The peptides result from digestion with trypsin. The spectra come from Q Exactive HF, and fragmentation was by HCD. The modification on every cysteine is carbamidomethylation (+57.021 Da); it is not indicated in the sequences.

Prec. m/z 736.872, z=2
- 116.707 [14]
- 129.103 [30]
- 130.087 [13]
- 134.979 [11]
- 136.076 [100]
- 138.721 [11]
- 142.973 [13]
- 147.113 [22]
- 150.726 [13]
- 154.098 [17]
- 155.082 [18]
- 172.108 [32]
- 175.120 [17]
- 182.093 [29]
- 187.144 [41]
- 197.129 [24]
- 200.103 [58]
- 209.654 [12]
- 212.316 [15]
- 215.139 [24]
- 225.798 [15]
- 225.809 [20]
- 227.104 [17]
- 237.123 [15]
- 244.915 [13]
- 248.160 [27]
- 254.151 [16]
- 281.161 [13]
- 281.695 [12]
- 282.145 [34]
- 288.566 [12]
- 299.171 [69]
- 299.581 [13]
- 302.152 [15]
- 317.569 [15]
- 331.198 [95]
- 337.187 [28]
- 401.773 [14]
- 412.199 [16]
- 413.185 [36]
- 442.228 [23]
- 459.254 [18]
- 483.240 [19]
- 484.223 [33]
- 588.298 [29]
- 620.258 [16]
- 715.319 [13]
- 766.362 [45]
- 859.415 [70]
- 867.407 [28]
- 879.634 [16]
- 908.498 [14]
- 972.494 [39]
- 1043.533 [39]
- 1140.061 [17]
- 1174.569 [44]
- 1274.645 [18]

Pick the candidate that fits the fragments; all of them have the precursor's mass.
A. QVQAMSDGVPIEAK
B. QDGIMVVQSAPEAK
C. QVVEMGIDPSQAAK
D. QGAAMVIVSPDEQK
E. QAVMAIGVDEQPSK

Answer: E
Ion matches (b and y): 1 for A, 1 for B, 1 for C, 1 for D and 10 for E.

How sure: 0.99
Fragment assignments: 331.198 (y3) | 859.415 (y8) | 299.171 (b3) | 200.103 (b2) | 1174.569 (y11) | 972.494 (y9) | 1043.533 (y10) | 413.185 (b4-NH3) | 282.145 (b3-NH3) | 484.223 (b5-NH3) | 172.108 (a2) | 129.103 (y1-H2O) | 182.093 (b2-H2O) | 588.298 (y5) | 442.228 (y4-NH3) | 147.113 (y1) | 483.240 (b5-H2O) | 459.254 (y4) | 412.199 (b4-H2O) | 302.152 (internal AVM) | 281.161 (b3-H2O) | 130.087 (y1-NH3)